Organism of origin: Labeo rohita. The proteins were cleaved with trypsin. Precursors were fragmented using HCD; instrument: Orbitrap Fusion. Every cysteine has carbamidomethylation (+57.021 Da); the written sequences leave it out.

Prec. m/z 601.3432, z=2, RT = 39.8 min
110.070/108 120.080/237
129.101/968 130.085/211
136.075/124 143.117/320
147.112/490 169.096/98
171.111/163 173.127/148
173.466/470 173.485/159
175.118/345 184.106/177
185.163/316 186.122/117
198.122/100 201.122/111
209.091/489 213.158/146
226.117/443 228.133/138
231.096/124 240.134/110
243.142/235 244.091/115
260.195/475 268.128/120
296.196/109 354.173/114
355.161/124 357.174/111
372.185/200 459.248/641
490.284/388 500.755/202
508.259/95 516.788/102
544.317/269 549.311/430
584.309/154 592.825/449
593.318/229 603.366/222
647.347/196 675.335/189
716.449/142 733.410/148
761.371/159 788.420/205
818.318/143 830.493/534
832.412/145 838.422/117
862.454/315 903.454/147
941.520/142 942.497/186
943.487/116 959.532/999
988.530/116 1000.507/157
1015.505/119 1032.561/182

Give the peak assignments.
959.532 is y8, 129.101 is y1-18, 830.493 is y7, 147.112 is y1, 260.195 is y2, 592.825 is parent-17^2, 226.117 is b2-17, 490.284 is y4, 544.317 is y9^2, 243.142 is b2, 603.366 is y5, 130.085 is y1-17, 372.185 is b3, 941.520 is y8-18, 716.449 is y6, 355.161 is b3-17, 354.173 is b3-18, 357.174 is int. ENL

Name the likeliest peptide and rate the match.
NKENLITELK
Match confidence: firm

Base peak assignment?
The signal at m/z 959.532 corresponds to y8, namely the last 8 residues (ENLITELK), charge 1+.

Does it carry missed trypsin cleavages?
1 missed: after K2.

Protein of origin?
Glutathione S-transferase A (H4Q32_006665, A0ABQ8LRI5), residues 264 to 273 (other genes whose proteins hold it: 3).

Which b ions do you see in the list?
b2 and b3.